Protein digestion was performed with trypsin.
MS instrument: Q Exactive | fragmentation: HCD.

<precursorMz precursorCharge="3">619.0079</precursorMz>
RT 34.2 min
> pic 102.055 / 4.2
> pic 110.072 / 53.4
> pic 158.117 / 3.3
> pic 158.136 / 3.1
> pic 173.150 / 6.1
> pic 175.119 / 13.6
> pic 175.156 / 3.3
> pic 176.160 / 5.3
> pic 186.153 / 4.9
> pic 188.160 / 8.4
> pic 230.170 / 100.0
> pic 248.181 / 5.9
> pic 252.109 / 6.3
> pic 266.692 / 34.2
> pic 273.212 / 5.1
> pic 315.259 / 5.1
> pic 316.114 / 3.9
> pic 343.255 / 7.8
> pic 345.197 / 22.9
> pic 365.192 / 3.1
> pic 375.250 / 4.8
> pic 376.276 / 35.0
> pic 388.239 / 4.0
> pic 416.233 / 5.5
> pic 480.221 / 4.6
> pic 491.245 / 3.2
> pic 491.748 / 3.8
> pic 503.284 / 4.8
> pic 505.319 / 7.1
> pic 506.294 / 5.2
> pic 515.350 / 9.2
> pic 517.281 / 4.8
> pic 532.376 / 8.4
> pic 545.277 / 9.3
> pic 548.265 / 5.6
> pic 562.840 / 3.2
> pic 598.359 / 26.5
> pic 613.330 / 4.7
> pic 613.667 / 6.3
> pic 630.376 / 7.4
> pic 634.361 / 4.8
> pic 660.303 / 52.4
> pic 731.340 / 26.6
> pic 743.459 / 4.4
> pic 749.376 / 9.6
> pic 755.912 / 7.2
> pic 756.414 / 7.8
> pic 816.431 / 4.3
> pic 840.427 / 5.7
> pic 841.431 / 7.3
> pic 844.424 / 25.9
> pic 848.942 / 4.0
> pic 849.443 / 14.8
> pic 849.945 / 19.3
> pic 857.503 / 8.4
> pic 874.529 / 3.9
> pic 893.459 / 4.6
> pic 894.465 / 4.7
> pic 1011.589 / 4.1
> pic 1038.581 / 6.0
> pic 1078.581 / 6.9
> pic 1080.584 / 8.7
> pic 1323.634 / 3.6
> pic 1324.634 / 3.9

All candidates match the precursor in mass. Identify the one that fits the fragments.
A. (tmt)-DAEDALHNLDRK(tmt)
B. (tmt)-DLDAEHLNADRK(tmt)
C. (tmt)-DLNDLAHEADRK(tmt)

A
The b and y ions that match come to 18 for A, 6 for B and 6 for C.

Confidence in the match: 99%
What each peak is: 102.06 imm. E, 110.07 imm. H, 230.17 tag ion, 252.11 int. HN, 266.69 y2++, 316.11 int. AED, 345.20 b1+, 365.19 int. LHN, 376.28 y1+, 388.24 a2+, 416.23 b2+, 480.22 int. HNLD, 491.25 b7++, 491.75 b7++ iso1, 506.29 y6++, 515.35 y2-NH3+, 517.28 a3+, 532.38 y2+, 545.28 b3+, 548.27 b8++, 562.84 y7++, 598.36 y8++, 613.33 prec-NH3+++, 613.67 prec-NH3+++ iso1, 630.38 y3-NH3+, 660.30 b4+, 731.34 b5+, 743.46 y4-NH3+, 755.91 y11++, 756.41 y11++ iso1, 816.43 a6+, 844.42 b6+, 857.50 y5-NH3+, 874.53 y5+, 1011.59 y6+, 1323.63 b10+, 1324.63 b10+ iso1